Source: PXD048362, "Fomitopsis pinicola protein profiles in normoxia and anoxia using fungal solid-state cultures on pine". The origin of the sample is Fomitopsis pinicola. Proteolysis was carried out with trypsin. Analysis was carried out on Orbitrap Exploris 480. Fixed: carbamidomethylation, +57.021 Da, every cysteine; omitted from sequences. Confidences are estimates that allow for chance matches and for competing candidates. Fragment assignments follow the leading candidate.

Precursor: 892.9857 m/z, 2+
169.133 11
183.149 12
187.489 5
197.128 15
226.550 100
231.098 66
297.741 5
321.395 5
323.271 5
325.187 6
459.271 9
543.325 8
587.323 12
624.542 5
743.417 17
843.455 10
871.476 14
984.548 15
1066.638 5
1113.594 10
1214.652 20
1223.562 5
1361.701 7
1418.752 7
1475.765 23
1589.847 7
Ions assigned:
* 169.133 = a2
* 197.128 = b2
* 231.098 = int(TE)
* 325.187 = int(PLGG)
* 459.271 = y4
* 587.323 = y5
* 743.417 = y7
* 843.455 = y16^2
* 871.476 = y8
* 984.548 = y9
* 1113.594 = y10
* 1214.652 = y11
* 1361.701 = y12
* 1418.752 = y13
* 1475.765 = y14
Best candidate: VPLGGFTELQGVQGVQR
Confidence: very high
Mods: none
Molecular formula: C79H129N23O24
Mass error: -0.7 ppm
Explained intensity: 60%
Backbone bonds with an ion: 12 of 16
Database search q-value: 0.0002
Precursor neutral mass: 1783.957 Da
Stretches of unproven order: G11-V12, G14-R17